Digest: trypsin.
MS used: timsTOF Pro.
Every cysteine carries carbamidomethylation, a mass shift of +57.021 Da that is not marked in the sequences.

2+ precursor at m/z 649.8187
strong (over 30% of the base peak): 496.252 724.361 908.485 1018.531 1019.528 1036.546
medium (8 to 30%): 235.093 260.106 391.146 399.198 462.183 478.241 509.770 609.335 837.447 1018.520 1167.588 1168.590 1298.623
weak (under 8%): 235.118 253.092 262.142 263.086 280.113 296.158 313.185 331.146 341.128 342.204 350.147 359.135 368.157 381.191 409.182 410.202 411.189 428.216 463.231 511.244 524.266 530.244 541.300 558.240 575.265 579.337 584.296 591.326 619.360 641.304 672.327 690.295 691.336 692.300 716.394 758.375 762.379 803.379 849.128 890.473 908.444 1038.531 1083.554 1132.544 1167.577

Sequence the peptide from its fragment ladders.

The 2+ precursor ion, m/z 649.8187, has neutral mass 1297.623 Da.

y-ion series, C-terminus onward, starting at 19.018 (water plus a proton):
y2 262.142: +243.124 = a gap that may be D + K, or R + S (this step gives no order)
y3 399.198: +137.056 = H
y4 496.252: +97.054 = P
y5 609.335: +113.083 = L/I
y6 724.361: +115.026 = D
y7 837.447: +113.086 = L/I
y8 908.485: +71.038 = A
y9 1036.546: +128.061 = Q
y10 1167.588: +131.042 = M
From the final y ion to the full peptide (MH+): 131.04 = M

b series, read from the N-terminus, beginning at a proton (1.007):
b2 263.086: +262.079 = a gap that may be D + F, or D + M(+15.99), or M + M (this step gives no order)
b3 391.146: +128.060 = Q
b4 462.183: +71.037 = A
b5 575.265: +113.082 = L/I
b6 690.295: +115.030 = D
b7 803.379: +113.084 = L/I

These singly charged ions give only part of the sequence: MMQALDLPH[243.124 Da]. I and L are not distinguished.

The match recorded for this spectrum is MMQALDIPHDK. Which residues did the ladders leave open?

- DK: calculated 243.122, observed 243.124
Whole peptide: calculated 1297.616 Da, measured 1297.623.

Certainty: secure
Labelled peaks:
ion	m/z
y2	262.142
y3	399.198
y4	496.252
y5	609.335
y6	724.361
y7	837.447
y8	908.485
y9	1036.546
y10	1167.588
y10++	584.296
b2	263.086
b3	391.146
b4	462.183
b5	575.265
b6	690.295
b7	803.379
y3-H2O	381.191
y4-H2O	478.241
y5-H2O	591.326
y8-H2O	890.473
y9-H2O	1018.531
y9-H2O++	509.770
b5-NH3	558.240
a2	235.093
p-NH3++	641.304
p	1298.623
PH internal	235.118
HD internal	253.092
MQ internal	260.106
QAL internal	313.185
MQA internal	331.146
LDI internal	342.204
PHD internal	350.147
QALD internal	428.216
DIPH internal	463.231
y9-H2O isotope	1019.528
y10 isotope	1168.590